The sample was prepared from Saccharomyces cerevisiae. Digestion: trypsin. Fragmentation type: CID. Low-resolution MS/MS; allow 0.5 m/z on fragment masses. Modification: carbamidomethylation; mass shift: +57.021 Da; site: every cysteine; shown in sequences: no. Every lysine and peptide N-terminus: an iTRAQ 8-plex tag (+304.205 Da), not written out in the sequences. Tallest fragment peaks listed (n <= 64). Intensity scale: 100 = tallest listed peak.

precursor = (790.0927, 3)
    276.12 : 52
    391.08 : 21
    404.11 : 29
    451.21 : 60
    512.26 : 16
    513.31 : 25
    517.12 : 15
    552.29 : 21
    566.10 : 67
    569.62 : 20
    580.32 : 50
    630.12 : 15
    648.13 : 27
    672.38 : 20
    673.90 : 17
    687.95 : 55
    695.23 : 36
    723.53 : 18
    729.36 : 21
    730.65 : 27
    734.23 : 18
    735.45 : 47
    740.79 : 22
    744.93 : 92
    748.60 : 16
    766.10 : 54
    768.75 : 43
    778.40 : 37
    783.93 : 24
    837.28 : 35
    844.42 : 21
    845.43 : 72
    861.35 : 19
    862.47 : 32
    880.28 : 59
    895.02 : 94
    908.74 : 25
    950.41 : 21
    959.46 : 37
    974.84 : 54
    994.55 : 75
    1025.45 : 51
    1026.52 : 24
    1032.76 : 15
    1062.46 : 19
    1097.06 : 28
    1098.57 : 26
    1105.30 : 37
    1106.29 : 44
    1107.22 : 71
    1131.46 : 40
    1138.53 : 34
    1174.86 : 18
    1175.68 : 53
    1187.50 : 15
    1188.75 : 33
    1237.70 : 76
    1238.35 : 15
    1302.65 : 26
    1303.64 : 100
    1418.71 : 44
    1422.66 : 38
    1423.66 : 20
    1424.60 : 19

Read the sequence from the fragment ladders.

With m/z 790.0927 and charge 3+, the precursor has a neutral mass of 2367.256 Da.

Take water plus a proton (19.018) as the start and read the y series from the C-terminus:
y1 451.21: +432.19 = K(+304.21)
y2 580.32: +129.11 = E
y3 695.23: +114.91 = D
y4 766.10: +70.87 = A
y5 880.28: +114.18 = N
y6 994.55: +114.27 = N
y7 1131.46: +136.91 = H
What is left from the last y ion to MH+: 1236.80 = a gap, left open

b series (read from the N-terminus; start 1.007, a proton):
b? 648.13: +647.12 = a gap, left open
b? 862.47: +214.34 = a mass that would fit D + V, or L/I + T
b? 1025.45: +162.98 = Y
b? 1138.53: +113.08 = L/I
b? 1237.70: +99.17 = V

Combined: {647.12}{214.34}YLVHNNADEK. These steps give only the mass of each gap. L is written for L/I.

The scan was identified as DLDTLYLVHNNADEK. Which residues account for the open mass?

647.12 = [iTRAQ8plex]-DLD (calculated 647.343)
214.34 = TL (calculated 214.132)
The whole peptide comes to 2367.253 Da, against 2367.256 measured.

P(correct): 99%
Fragment annotation: 451.21 y1 | 513.31 b6^2 | 566.10 y7^2 | 569.62 b7^2 | 580.32 y2 | 630.12 b3-H2O | 648.13 b3 | 672.38 y9^2 | 687.95 b9^2 | 695.23 y3 | 744.93 b10^2 | 766.10 y4 | 837.28 b12^2 | 844.42 b5-H2O | 861.35 y12^2 | 862.47 b5 | 880.28 y5 | 895.02 b13^2 | 950.41 b14-H2O^2 | 959.46 b14^2 | 974.84 y14^2 | 994.55 y6 | 1025.45 b6 | 1026.52 b6 isotope | 1131.46 y7 | 1138.53 b7 | 1237.70 b8